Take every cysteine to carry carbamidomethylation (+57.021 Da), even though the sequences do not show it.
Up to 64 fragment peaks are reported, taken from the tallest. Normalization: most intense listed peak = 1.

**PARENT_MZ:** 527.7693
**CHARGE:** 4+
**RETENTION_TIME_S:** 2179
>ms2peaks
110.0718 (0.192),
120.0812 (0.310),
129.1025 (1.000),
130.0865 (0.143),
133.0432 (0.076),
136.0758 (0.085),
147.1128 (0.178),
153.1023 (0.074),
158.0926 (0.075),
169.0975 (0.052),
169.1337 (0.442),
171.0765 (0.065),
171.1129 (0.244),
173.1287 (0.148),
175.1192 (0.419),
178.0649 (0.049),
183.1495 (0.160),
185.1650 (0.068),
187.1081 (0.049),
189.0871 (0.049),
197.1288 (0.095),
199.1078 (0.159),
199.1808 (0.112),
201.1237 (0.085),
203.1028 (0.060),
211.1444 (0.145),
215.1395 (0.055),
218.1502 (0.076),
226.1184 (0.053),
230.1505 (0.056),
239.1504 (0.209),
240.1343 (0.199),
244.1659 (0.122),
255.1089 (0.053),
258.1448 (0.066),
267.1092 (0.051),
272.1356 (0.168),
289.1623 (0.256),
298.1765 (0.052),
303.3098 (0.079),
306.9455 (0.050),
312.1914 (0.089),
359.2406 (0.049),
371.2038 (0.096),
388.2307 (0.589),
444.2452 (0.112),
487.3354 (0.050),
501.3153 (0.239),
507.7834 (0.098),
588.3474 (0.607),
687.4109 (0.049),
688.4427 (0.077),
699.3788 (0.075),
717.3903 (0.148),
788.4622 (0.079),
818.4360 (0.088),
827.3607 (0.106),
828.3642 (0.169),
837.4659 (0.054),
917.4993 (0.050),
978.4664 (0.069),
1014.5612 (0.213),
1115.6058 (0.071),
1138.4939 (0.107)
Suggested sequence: TPVSEKVTKCCTESLVNR
Probability correct: 99%
Lower-ranked matches: n/a
Modified residues: only the fixed ones; Monoisotopic mass: 2107.0402 Da; Matched intensity: 37%; Cleavages seen: 11 of 17; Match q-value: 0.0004; Measured neutral mass: 2107.048 Da
Ions assigned: 175.1192 [y1 +R] | 289.1623 [y2 +N] | 388.2307 [y3 +V] | 501.3153 [y4 +L] | 588.3474 [y5 +S] | 717.3903 [y6 +E] | 818.4360 [y7 +T] | 978.4664 [y8 +C] | 1138.4939 [y9 +C] | 199.1078 [b2 +TP] | 298.1765 [b3 +V] | 158.0926 [y1-NH3] | 272.1356 [y2-NH3] | 699.3788 [y6-H2O] | 171.1129 [a2] | 444.2452 [internal VSEK] | 133.0432 [imm. C(cam)]

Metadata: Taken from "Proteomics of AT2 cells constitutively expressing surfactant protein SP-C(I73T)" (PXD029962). The specimen is from Mus musculus. Sample conditions: strain: C57BL/6J; material: isolated lung alveolar type 2 cells; genotype: wild type (WT/CreERT). The digesting enzyme was trypsin. MS/MS on Q Exactive HF, fragmentation by HCD.